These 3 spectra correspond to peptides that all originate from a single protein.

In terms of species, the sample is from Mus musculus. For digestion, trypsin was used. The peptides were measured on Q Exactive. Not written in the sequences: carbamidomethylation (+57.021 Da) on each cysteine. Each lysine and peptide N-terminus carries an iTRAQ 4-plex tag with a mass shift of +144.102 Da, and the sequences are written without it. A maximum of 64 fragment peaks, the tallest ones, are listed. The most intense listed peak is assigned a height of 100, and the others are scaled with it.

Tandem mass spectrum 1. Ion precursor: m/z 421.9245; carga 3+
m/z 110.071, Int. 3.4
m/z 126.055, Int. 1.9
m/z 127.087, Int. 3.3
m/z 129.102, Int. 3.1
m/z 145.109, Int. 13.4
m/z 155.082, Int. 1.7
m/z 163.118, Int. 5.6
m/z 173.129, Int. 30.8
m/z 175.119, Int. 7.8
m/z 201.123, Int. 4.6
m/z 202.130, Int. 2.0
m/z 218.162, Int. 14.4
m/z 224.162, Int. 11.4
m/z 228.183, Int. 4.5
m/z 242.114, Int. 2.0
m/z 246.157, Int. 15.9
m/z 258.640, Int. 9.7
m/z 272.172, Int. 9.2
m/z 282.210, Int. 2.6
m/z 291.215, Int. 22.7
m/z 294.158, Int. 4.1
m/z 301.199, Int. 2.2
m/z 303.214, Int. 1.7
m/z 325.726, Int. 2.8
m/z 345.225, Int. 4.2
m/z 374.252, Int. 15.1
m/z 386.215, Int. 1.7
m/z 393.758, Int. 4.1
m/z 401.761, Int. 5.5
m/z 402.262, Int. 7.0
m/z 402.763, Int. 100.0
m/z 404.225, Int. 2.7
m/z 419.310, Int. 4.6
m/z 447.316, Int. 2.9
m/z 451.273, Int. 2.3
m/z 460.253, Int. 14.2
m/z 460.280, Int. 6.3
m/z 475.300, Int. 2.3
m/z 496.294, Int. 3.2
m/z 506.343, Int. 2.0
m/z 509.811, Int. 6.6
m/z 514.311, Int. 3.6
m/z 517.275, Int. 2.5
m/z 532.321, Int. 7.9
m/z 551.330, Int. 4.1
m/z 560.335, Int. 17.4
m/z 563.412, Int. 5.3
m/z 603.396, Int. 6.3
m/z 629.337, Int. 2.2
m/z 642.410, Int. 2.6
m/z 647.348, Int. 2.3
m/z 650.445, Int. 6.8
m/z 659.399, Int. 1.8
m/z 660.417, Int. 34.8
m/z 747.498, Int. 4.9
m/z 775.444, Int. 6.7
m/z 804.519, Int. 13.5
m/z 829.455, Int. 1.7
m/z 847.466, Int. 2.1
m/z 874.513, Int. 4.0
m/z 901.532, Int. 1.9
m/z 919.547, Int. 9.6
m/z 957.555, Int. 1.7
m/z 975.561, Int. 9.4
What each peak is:
* 127.087 = int(GP-CO)
* 145.109 = whole tag
* 155.082 = int(GP)
* 218.162 = a1
* 242.114 = int(GPS)
* 246.157 = b1
* 282.210 = y2++
* 291.215 = y1
* 325.726 = y3++
* 345.225 = b2
* 374.252 = y4++
* 393.758 = y5-H2O++
* 402.763 = y5++
* 451.273 = y6-H2O++
* 460.253 = b3
* 460.280 = y6++
* 509.811 = y7++
* 514.311 = int(GPSK)
* 517.275 = b4
* 563.412 = y2
* 650.445 = y3
* 747.498 = y4
* 804.519 = y5
* 901.532 = y6-H2O
* 919.547 = y6
Proposed peptides:
- TVDGPSKK 0.99

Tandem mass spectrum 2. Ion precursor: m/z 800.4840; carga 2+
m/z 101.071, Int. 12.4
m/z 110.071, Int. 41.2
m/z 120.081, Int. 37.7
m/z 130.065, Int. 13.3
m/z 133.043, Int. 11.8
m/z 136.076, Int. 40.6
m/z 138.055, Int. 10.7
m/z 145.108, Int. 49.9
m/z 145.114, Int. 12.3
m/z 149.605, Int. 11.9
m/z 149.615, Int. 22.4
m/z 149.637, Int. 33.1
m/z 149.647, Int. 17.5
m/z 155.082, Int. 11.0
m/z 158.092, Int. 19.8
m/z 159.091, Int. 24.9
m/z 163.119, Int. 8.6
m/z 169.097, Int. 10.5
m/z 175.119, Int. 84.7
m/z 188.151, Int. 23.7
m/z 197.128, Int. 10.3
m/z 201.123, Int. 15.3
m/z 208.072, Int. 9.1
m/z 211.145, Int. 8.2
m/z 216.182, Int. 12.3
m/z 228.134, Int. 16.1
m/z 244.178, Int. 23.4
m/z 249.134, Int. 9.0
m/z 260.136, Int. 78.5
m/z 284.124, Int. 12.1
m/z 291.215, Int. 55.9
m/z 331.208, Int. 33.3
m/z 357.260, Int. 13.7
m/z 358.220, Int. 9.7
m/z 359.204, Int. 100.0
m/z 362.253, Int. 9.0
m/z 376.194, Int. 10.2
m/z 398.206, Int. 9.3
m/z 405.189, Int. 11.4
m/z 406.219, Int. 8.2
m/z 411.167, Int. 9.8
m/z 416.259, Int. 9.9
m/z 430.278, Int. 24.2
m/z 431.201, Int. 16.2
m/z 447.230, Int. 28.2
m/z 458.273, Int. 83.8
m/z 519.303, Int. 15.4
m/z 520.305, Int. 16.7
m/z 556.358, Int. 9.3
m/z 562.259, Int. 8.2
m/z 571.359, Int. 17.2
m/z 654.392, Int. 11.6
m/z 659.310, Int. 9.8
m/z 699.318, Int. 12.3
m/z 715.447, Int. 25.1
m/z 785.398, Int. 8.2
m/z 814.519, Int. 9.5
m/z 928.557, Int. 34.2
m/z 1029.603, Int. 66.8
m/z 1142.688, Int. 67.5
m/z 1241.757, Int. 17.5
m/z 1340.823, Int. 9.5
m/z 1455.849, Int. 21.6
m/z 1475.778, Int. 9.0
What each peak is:
* 101.071 = immonium Q
* 145.108 = whole tag
* 158.092 = y1-NH3
* 175.119 = y1
* 201.123 = int(VT)
* 228.134 = int(VQ)
* 260.136 = b1
* 331.208 = a2
* 359.204 = b2
* 416.259 = y3
* 430.278 = a3
* 458.273 = b3
* 571.359 = b4
* 654.392 = b5-H2O
* 715.447 = y6
* 814.519 = y7
* 928.557 = y8
* 1029.603 = y9
* 1142.688 = y10
* 1241.757 = y11
* 1340.823 = y12
Proposed peptides:
- DVVLTNVTVVQLR 0.99

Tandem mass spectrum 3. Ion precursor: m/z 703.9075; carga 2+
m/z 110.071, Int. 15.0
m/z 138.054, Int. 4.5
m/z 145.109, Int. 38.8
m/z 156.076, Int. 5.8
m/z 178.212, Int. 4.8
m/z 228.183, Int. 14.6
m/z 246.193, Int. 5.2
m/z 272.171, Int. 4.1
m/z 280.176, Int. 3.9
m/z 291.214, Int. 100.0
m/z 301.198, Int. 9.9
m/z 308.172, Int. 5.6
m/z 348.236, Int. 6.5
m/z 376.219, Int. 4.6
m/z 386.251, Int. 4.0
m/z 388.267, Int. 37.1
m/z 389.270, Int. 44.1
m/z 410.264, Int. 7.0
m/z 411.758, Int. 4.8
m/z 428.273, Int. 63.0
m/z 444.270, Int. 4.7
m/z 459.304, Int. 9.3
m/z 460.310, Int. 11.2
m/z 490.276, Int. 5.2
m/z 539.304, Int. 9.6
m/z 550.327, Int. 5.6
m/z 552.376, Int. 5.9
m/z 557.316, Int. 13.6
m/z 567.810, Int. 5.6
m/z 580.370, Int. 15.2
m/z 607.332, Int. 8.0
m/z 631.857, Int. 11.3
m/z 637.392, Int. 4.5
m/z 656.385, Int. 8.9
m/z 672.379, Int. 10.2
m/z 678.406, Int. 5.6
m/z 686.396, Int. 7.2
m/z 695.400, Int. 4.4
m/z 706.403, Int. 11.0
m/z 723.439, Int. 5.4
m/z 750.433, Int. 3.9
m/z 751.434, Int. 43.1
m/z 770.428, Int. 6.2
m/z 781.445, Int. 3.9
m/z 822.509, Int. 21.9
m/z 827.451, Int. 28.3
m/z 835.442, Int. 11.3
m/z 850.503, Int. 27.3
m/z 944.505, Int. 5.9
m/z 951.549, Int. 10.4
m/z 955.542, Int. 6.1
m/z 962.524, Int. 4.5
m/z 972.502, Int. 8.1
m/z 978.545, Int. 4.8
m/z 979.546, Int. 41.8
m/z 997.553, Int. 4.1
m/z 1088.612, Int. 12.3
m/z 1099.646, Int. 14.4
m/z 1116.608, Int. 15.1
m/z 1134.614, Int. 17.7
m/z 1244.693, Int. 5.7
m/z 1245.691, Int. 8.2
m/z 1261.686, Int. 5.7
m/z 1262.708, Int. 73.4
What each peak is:
* 110.071 = immonium H
* 145.109 = whole tag
* 280.176 = a1
* 291.214 = y1
* 308.172 = b1
* 376.219 = b4++
* 410.264 = y2-H2O
* 428.273 = y2
* 444.270 = int(KGN)
* 490.276 = b6++
* 539.304 = y3-H2O
* 550.327 = y7++
* 552.376 = a2
* 557.316 = y3
* 580.370 = b2
* 637.392 = b3
* 656.385 = y4
* 695.400 = precursor-NH3++
* 723.439 = a4
* 751.434 = b4
* 770.428 = y5
* 822.509 = a5
* 827.451 = y6
* 850.503 = b5
* 951.549 = a6
* 962.524 = b6-NH3
* 979.546 = b6
* 1088.612 = a7
* 1099.646 = y7
* 1116.608 = b7
Proposed peptides:
- YKGNVEHK 0.99

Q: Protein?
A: Glyceraldehyde-3-phosphate dehydrogenase, testis-specific (Gapdhs, Q64467).

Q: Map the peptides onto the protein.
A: DVVLTNVTVVQLR (5-17), YKGNVEHK (159-166), TVDGPSKK (291-298).

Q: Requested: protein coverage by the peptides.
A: 29 out of 440 residues (7%).